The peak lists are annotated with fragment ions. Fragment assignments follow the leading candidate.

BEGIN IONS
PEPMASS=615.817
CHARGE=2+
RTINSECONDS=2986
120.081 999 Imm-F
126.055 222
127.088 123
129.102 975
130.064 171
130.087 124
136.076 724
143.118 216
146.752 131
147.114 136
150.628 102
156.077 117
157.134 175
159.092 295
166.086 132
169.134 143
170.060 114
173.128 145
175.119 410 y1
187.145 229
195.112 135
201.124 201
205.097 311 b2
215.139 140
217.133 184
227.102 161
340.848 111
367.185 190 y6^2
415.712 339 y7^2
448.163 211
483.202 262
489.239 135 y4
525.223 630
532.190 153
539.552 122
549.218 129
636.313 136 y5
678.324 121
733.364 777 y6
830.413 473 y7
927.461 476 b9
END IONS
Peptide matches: {"FGVPPPFQGER": "near certain, 99%"}
Matched intensity: 38%
Bonds covered: 7 of 10
Order taken from the database: F1-G2, V3-P4, Q8-G9

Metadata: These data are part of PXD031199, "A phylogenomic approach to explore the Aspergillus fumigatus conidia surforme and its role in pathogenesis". The protein sample was treated with trypsin for digestion. The instrument was Q Exactive HF.